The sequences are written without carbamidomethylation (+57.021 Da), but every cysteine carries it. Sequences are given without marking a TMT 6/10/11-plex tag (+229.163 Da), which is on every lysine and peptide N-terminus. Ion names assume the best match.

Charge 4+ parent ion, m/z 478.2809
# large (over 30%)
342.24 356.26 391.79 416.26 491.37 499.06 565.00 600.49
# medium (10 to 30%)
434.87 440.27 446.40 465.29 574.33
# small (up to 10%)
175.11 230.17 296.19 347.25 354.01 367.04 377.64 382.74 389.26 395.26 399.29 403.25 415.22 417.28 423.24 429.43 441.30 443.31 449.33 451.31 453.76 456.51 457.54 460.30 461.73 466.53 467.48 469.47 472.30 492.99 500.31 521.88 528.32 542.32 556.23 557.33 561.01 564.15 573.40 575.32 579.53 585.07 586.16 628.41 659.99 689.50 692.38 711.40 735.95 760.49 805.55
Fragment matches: 175.11: y1, 440.27: y4, 434.87: y6++, 491.37: y7++, 565.00: y8++, 600.49: y9++, 446.40: y10+++, 499.06: y12+++, 416.26: b2, 574.33: b4, 711.40: b5, 356.26: b5++, 391.79: b6++, 465.29: b7++, 521.88: b8++, 735.95: b10++, 417.28: b2 isotope, 441.30: y4 isotope, 575.32: b4 isotope
Candidate sequences:
1. ADTGHAFLAKPPAR, 99%
Molecular formula: C81[13C]8H142N22[15N]2O22; Matched intensity: 77%; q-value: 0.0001; Protein match: Nuclear receptor corepressor 2 (NCOR2, Q9Y618); Taxon: Homo sapiens; Observed mass: 1909.094 Da; Residues whose order the peaks leave open: A1-D2, T3-G4, A9-K10, P11-A13

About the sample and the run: Organism: Homo sapiens. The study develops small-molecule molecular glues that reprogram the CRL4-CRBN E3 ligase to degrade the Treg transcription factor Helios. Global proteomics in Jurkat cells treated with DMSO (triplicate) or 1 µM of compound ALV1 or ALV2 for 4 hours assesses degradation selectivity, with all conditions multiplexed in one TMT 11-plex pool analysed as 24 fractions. The protease here was trypsin. Tandem mass spectra were obtained on Orbitrap Fusion Lumos by means of CID fragmentation. Fragment masses are of low resolution, good to about 0.5 m/z.